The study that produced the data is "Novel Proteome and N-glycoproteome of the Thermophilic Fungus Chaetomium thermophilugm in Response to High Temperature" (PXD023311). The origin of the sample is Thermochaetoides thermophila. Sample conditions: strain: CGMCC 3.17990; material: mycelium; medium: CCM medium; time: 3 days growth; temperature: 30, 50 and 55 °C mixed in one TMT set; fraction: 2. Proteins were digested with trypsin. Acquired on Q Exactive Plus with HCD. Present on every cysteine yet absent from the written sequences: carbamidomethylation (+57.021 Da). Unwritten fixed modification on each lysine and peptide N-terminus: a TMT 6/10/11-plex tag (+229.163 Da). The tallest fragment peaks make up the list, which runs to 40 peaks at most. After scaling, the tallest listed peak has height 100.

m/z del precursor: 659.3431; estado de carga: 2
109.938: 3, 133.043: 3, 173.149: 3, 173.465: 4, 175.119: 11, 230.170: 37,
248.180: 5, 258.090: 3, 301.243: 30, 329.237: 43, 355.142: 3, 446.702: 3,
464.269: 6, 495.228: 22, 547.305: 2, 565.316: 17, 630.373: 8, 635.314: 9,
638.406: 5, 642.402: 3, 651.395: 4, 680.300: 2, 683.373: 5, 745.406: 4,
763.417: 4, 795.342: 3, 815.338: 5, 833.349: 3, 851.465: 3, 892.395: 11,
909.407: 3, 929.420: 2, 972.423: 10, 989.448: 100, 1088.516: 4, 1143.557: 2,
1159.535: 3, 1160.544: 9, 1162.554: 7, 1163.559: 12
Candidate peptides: {"VPPCPAYER": "99%"}
Modifications: only the fixed ones
Formula: C56[13C]4H93N14[15N]O16S
Calculated monoisotopic mass: 1316.6750 Da
Backbone bonds with an ion: 6 of 8
From protein: mRNA 3'-end-processing protein (CTHT_0059230, G0SD77)
Protein positions: 153-161
Fragment assignments:
imm C(cam)	133.043
y1	175.119
tag ion	230.170
int(PC)	258.090
a1	301.243
b1	329.237
int(PPC)	355.142
y7^2+	446.702
y8^2+	495.228
y5	635.314
b4	683.373
y6	795.342
b6	851.465
y7	892.395
y8-17	972.423
y8	989.448